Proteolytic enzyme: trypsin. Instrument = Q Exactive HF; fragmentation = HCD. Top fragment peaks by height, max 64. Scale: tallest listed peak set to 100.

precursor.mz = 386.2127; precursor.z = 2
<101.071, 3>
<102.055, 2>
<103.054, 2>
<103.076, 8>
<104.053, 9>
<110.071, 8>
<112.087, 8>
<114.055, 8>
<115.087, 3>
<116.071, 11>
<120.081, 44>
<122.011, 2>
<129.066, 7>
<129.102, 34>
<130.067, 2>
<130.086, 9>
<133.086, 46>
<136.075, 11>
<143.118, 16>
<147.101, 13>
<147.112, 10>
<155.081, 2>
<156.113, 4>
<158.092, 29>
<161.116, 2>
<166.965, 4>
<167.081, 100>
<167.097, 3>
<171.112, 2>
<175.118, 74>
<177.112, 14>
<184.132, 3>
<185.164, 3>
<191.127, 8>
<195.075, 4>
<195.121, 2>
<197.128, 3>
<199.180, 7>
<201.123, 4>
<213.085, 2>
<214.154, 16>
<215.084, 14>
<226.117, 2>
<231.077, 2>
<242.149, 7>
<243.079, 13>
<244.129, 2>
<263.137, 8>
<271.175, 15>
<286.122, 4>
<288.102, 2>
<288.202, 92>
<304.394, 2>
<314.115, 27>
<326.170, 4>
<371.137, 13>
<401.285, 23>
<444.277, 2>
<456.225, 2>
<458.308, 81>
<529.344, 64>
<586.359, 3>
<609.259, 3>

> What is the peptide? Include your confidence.
[Gln->pyro-Glu]-QMAGILR
Est. probability: 98%

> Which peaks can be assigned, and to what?
y1+ = 175.12; y2+ = 288.20; y3+ = 401.29; y4+ = 458.31; y5+ = 529.34; b2+ = 243.08; b3+ = 314.12; b4+ = 371.14; y1-NH3+ = 158.09; y2-NH3+ = 271.18; a2+ = 215.08; a3+ = 286.12; int AG = 129.07; int GI-CO = 143.12; int GI = 171.11; int AGI = 242.15; Q immonium = 101.07; M immonium = 104.05; R-NH3 immonium = 112.09; int AG isotope = 130.07

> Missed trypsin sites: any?
Zero missed sites.

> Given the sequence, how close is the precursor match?
The m/z calculates to 386.2127, so the error is -0.1 ppm.

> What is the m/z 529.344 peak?
m/z 529.344: y5+, the last 5 residues (AGILR), charge 1+.

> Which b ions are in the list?
b2, b3 and b4.